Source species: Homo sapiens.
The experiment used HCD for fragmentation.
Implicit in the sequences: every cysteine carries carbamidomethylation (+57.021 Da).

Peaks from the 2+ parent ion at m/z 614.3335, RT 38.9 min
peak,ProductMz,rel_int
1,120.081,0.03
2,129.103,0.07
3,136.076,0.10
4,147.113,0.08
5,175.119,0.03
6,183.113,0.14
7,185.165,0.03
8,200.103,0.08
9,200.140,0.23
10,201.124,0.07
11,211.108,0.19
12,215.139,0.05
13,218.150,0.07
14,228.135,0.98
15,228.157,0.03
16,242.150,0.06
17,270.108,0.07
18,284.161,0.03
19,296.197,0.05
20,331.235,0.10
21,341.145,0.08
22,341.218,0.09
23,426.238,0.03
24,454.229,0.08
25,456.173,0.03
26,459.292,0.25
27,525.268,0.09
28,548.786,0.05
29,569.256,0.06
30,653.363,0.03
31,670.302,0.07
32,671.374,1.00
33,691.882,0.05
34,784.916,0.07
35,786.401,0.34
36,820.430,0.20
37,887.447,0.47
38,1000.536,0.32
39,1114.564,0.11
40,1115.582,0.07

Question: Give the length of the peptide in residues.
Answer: 12 residues.

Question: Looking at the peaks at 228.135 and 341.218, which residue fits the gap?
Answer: A gap of 113.083 fits leucine or isoleucine (L/I), residue mass 113.084.

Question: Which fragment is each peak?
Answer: 147.113 is y1; 218.150 is y2; 331.235 is y3; 459.292 is y5; 671.374 is y7; 786.401 is y8; 887.447 is y9; 1000.536 is y10; 228.135 is b2; 341.218 is b3; 129.103 is y1-18; 201.124 is y2-17; 653.363 is y7-18; 548.786 is y11-18^2; 211.108 is b2-17; 200.140 is a2; 215.139 is int(LT); 242.150 is int(GAL); 270.108 is int(PDG); 341.145 is int(PDGA); 454.229 is int(PDGAL); 525.268 is int(PDGALA)

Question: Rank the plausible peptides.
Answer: INLTDPDGALAK, 0.99